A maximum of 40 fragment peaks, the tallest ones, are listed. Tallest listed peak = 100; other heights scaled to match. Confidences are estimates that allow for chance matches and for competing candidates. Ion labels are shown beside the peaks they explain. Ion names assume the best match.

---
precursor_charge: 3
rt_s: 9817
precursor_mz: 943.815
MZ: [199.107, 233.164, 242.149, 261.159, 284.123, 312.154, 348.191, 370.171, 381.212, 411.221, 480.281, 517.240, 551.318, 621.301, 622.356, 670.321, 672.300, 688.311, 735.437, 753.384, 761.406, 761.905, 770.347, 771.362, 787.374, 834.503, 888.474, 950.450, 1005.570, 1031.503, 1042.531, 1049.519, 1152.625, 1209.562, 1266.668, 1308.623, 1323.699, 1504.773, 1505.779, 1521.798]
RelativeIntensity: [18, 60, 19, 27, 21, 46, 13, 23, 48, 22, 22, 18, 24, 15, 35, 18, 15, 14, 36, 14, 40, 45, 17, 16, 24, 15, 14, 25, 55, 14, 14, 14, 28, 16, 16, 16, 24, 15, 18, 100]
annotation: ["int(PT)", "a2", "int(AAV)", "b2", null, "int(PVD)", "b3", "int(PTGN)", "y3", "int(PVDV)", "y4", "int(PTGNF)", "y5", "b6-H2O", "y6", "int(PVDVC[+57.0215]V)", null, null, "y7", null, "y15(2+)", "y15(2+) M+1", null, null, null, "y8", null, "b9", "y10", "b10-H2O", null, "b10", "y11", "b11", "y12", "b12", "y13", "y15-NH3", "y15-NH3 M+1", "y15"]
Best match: FISFGSPVDVC[+57.0215]VPTGNFGNVLAAVYAK
Chance of being right: 0.99
Modified residues: carbamidomethylation on C11
Elemental formula: C131H197N31O37S
Theoretical neutral mass: 2828.4207 Da
Bonds covered: 16 of 26
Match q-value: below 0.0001
Protein: Threonine synthase-like 1 (Thnsl1, Q8BH55)
Protein positions: 495-521
Measured neutral mass: 2828.423 Da
Residues the ladder does not order: F1-I2, F4-D9, P13-T14, G18-N19, Y25-K27

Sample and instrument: The sample originates from Mus musculus. Recorded for this sample: treatment: proximity labeling with Lamp1 bait. Enzyme: trypsin. Spectra were acquired by HCD fragmentation; the instrument was Q Exactive.